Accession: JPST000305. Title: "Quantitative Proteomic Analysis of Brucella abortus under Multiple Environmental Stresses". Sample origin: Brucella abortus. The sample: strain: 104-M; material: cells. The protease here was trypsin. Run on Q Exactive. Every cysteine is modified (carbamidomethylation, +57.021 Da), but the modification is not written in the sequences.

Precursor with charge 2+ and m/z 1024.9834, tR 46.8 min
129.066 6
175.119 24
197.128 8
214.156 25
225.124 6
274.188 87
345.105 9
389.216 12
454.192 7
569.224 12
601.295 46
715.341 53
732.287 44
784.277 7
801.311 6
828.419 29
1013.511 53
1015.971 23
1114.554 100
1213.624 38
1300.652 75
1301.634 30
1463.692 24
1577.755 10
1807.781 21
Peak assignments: 175.119 [y1+] | 274.188 [y2+] | 389.216 [y3+] | 601.295 [y5+] | 715.341 [y6+] | 828.419 [y7+] | 1013.511 [y9+] | 1114.554 [y10+] | 1213.624 [y11+] | 1300.652 [y12+] | 1463.692 [y13+] | 1577.755 [y14+] | 225.124 [b2-NH3+] | 454.192 [b4-H2O+] | 569.224 [b5-NH3+] | 732.287 [b6-NH3+] | 214.156 [a2+] | 1015.971 [precursor-H2O++] | 345.105 [int. DDN]
Rank 1: QIDDNYSVTGQINPDDVR
Probability: 0.99
Could also be: none
Modifications: none; Calculated mass: 2047.9447 Da; Error: +3.7 ppm; Cleavages seen: 12 of 17; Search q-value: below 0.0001; From protein: BRA0697 (BruAb2_0533, Q578I3); Protein's organism: Brucella abortus; Precursor neutral mass: 2047.952 Da